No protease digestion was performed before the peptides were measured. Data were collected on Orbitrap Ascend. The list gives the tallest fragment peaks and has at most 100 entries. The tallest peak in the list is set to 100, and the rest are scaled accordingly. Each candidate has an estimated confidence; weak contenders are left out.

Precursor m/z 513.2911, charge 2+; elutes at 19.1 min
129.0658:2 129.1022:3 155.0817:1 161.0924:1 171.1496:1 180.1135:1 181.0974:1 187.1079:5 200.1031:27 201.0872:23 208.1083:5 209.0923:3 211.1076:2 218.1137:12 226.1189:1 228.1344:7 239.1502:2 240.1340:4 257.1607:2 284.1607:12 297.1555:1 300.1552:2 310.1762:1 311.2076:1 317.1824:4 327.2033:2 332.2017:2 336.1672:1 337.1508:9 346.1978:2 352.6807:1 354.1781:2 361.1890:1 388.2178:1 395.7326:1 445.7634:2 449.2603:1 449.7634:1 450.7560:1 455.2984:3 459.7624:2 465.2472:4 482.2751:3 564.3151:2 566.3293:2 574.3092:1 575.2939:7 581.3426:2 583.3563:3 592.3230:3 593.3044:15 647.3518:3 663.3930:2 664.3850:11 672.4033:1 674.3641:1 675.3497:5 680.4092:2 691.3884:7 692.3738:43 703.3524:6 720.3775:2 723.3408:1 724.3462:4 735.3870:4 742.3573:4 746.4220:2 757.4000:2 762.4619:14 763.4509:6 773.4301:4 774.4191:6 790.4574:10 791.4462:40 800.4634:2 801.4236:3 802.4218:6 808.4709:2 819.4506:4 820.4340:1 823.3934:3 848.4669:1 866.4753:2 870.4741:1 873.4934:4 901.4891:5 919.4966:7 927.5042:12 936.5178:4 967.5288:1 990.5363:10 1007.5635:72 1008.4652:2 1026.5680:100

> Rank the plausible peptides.
1. QPQKQVVQA	99%

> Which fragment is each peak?
  692.3738 b6-NH3
  791.4462 b7-NH3
  200.1031 y2-H2O
  201.0872 y2-NH3
  593.3044 b5-NH3
  218.1137 y2
  790.4574 b7-H2O
  337.1508 b3-NH3
  919.4966 b8-NH3
  691.3884 b6-H2O
  208.1083 b2-H2O
  465.2472 b4-NH3
  317.1824 y3
  936.5178 b8
  482.2751 b4
  455.2984 internal KQVV
  592.3230 b5-H2O
  209.0923 b2-NH3
  300.1552 y3-NH3
  346.1978 b6-H2O^2
  459.7624 b8-H2O^2
  354.1781 b3
  680.4092 internal PQKQVV
  800.4634 y7
  327.2033 internal QVV
  808.4709 b7
  581.3426 internal PQKQV
  336.1672 b3-H2O
  226.1189 b2
  672.4033 y6
  395.7326 b7-H2O^2
  297.1555 b5-NH3^2
  449.2603 y8^2

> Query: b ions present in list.
b2, b3, b4, b7 and b8.

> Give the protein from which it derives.
Ubiquitin-associated protein 2 (UBAP2, Q5T6F2), residues 26 to 34.